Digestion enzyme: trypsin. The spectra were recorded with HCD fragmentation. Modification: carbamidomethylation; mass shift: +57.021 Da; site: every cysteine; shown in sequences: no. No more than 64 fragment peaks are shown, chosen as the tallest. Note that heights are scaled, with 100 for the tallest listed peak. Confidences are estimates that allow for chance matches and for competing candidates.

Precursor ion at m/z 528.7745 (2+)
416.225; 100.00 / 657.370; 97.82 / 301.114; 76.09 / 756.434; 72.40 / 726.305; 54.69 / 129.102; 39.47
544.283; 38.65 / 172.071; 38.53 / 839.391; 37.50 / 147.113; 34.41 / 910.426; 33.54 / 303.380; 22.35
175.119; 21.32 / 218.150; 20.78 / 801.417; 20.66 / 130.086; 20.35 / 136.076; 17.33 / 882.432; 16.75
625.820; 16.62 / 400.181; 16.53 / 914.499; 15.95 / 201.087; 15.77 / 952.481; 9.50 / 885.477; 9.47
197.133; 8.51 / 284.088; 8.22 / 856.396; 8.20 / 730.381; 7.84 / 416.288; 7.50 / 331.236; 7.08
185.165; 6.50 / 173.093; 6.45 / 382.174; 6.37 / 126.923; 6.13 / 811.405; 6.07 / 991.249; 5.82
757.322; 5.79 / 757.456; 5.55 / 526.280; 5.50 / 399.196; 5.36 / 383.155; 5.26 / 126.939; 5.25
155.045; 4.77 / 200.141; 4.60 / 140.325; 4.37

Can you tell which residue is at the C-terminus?
It is arginine (R).

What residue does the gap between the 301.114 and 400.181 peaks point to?
The residue matching the gap of 99.067 is valine (V), residue mass 99.068.

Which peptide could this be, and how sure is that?
  NGEVLQPSGR: almost certain

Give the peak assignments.
155.045 b2-NH3, 172.071 b2, 175.119 y1, 284.088 b3-NH3, 301.114 b3, 382.174 b4-H2O, 383.155 b4-NH3, 399.196 y4-NH3, 400.181 b4, 416.225 y4, 544.283 y5, 657.370 y6, 756.434 y7, 882.432 b9, 885.477 y8

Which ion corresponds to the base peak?
Ion y4 is the peak at m/z 416.225: the last 4 residues (PSGR), charge 1+.

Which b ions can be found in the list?
b2, b3, b4 and b9.

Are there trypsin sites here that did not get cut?
No missed sites.

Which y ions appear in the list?
y1, y4, y5, y6, y7 and y8.